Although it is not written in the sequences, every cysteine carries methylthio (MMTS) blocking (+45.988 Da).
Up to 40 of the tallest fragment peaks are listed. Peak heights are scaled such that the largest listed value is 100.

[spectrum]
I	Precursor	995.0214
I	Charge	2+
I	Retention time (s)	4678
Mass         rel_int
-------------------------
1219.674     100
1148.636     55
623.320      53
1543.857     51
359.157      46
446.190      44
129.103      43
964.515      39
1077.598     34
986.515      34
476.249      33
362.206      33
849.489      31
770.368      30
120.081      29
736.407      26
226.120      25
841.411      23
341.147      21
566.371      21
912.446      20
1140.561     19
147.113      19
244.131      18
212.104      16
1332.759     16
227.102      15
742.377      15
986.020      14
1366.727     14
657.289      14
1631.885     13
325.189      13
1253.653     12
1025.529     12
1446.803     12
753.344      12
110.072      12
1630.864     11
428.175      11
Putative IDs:
1. DKDSPNIAALDLLFNSQK	99%
Mods: none | Molecular formula: C87H141N23O30 | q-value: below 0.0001 | Protein: Calcium-transporting ATPase 2 (PMC1, P38929) | Residues: 709-726 | Protein's organism: Saccharomyces cerevisiae
Peaks accounted for: {"y11": 1219.674, "y10": 1148.636, "y5": 623.320, "y14": 1543.857, "b3": 359.157, "b4": 446.190, "y1-H2O": 129.103, "y8": 964.515, "y9": 1077.598, "precursor-NH3^2+": 986.515, "y4": 476.249, "y3": 362.206, "y7": 849.489, "b7": 770.368, "imm(F)": 120.081, "y6": 736.407, "b2-H2O": 226.120, "b8": 841.411, "b3-H2O": 341.147, "b9": 912.446, "b11": 1140.561, "y1": 147.113, "b2": 244.131, "int PN": 212.104, "y12": 1332.759, "b2-NH3": 227.102, "a7": 742.377, "precursor-H2O^2+": 986.020, "b13": 1366.727, "b6": 657.289, "int PNI": 325.189, "b12": 1253.653, "b10": 1025.529, "y13": 1446.803, "b7-NH3": 753.344, "b4-H2O": 428.175}

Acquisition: Organism of origin: Saccharomyces cerevisiae. Sample details: material: mitochondria; method: Orbitrap Exploris 480, DDA positive mode. Cleaved with trypsin.